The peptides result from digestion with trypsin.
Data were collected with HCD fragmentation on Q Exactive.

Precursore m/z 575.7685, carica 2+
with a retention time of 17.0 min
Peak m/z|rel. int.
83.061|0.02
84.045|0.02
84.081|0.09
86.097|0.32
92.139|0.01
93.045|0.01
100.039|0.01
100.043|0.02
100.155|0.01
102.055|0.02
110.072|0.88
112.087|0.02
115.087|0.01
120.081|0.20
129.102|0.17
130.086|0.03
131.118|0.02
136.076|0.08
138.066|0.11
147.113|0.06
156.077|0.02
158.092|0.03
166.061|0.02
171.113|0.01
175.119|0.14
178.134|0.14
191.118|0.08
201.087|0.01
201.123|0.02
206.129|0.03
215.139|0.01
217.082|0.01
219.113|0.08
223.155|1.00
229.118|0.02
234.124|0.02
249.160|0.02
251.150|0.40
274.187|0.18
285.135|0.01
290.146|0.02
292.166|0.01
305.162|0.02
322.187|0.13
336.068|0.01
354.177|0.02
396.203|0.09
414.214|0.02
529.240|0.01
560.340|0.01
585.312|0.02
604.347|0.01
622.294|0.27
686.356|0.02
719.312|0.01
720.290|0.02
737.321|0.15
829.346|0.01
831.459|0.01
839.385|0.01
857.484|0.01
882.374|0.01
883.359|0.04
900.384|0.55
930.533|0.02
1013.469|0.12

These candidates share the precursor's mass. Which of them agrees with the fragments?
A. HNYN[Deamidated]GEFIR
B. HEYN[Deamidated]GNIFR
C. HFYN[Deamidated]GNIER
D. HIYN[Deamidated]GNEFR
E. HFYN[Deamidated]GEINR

Choose D, HIYN[Deamidated]GNEFR.

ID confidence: 0.99
Fragment assignments:
175.119 y1
322.187 y2
622.294 y5
737.321 y6
900.384 y7
1013.469 y8
251.150 b2
414.214 b3
529.240 b4
829.346 b7
158.092 y1-NH3
305.162 y2-NH3
719.312 y6-H2O
720.290 y6-NH3
882.374 y7-H2O
883.359 y7-NH3
396.203 b3-H2O
223.155 a2
84.045 imm E-H2O
86.097 imm L/I
102.055 imm E
110.072 imm H
112.087 imm R-NH3
120.081 imm F
136.076 imm Y